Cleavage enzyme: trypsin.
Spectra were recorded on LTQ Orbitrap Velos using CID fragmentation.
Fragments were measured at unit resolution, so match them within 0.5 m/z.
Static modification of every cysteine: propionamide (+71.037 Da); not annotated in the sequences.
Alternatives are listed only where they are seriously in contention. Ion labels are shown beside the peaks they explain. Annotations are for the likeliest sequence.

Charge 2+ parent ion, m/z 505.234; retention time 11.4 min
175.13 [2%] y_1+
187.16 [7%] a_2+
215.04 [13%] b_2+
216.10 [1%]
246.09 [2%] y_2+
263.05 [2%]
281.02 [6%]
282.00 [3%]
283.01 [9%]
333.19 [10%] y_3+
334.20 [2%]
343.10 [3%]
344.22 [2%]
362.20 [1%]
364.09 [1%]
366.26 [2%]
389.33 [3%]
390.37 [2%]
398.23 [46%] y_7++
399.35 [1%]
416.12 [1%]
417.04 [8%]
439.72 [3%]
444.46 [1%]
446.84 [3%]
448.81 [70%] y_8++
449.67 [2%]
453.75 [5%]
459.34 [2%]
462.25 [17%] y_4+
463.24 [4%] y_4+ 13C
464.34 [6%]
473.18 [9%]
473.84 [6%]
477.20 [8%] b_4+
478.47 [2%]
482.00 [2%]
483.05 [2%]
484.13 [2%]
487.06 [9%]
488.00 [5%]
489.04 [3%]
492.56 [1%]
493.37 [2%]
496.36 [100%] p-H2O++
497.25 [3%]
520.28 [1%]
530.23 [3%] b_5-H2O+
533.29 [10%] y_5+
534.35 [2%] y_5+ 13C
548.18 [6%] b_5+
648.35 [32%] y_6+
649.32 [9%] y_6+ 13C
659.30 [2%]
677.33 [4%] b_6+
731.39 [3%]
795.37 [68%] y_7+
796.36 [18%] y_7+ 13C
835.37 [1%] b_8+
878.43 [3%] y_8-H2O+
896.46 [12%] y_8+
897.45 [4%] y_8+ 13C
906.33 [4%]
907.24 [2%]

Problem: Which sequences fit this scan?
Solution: ITM[+15.9949]DAESAR 0.99

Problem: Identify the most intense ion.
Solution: The peak at m/z 496.36 is p-H2O++: the whole peptide after loss of water.

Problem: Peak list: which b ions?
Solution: b2, b4, b5, b6 and b8.

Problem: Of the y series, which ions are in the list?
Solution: y1, y2, y3, y4, y5, y6, y7 and y8.

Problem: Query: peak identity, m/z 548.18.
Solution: The ion b_5+ gives the peak at m/z 548.18; it corresponds to the first 5 residues (ITMDA), charge 1+.